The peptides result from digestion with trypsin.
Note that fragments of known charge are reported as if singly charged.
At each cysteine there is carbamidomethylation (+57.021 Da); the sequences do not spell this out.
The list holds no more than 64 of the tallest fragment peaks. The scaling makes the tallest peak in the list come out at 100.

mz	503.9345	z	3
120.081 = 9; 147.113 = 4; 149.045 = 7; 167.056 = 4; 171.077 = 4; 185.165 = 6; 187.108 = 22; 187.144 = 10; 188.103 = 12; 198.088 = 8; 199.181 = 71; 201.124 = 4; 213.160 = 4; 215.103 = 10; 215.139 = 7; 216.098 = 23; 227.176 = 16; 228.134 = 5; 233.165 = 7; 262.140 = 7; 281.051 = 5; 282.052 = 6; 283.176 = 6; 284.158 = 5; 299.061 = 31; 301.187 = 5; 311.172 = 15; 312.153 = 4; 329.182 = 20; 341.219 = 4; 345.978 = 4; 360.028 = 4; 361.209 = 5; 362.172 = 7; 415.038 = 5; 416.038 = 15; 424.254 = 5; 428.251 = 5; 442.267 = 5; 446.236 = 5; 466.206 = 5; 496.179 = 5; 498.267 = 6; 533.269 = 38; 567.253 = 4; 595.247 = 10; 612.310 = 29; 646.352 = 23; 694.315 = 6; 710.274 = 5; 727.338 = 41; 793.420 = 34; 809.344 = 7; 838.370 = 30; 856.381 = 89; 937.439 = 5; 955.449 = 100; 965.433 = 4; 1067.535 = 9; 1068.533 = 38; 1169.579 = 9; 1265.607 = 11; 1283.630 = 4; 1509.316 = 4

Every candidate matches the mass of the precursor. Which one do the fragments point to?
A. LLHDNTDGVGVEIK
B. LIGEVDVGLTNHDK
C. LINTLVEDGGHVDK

LINTLVEDGGHVDK, choice C. In terms of matched b and y ions, the counts are 3 for A, 4 for B and 14 for C.

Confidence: very strong, 99%
Fragment annotation:
147.113	y1
262.140	y2
361.209	y3
498.267	y4
612.310	y6
727.338	y7
856.381	y8
955.449	y9
1068.533	y10
1169.579	y11
1283.630	y12
227.176	b2
341.219	b3
442.267	b4
838.370	y8-H2O
937.439	y9-H2O
1265.607	y12-H2O
424.254	b4-H2O
199.181	a2
185.165	internal-LV-CO
187.108	internal-VD-CO
187.144	internal-TL-CO
188.103	internal-NT-CO
198.088	internal-NT-H2O
213.160	internal-LV
215.103	internal-VD
215.139	internal-TL
216.098	internal-NT
228.134	internal-IN
311.172	internal-INT-H2O
329.182	internal-INT
428.251	internal-NTLV